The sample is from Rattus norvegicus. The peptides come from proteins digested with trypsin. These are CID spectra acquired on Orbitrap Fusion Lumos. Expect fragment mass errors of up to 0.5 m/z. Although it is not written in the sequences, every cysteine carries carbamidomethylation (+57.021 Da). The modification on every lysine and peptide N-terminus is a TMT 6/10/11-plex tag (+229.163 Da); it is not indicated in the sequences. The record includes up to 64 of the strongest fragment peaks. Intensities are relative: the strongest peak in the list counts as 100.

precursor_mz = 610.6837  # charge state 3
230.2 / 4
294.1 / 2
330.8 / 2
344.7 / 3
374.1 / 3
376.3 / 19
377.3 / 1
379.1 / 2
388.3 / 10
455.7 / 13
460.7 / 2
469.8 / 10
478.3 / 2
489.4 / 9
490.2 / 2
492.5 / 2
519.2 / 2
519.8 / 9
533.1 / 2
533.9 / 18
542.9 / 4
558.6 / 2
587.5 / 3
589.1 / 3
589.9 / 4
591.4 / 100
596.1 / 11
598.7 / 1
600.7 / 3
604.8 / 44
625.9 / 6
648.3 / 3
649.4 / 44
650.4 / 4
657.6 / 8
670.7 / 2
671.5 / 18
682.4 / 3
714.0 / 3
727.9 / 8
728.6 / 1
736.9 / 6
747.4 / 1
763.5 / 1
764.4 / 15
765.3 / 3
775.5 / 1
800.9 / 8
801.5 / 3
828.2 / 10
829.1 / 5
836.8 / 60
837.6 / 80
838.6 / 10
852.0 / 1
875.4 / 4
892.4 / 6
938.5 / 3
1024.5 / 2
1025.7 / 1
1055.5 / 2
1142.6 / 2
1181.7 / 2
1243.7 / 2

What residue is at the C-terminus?
The residue is lysine (K).

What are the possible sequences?
KTSYQDCIK
Confidence: confident
Not ruled out: none in contention

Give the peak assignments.
344.7 is b2^2+ | 376.3 is y1 | 377.3 is y1 isotope | 388.3 is b3^2+ | 469.8 is b4^2+ | 489.4 is y2 | 490.2 is y2 isotope | 533.9 is b5^2+ | 587.5 is b1 | 591.4 is b6^2+ | 604.8 is precursor-H2O^3+ | 649.4 is y3 | 650.4 is y3 isotope | 671.5 is b7^2+ or b2-NH3 | 727.9 is b8^2+ | 764.4 is y4 | 765.3 is y4 isotope | 775.5 is b3 | 892.4 is y5 | 938.5 is b4 | 1055.5 is y6 | 1142.6 is y7 | 1181.7 is b6 | 1243.7 is y8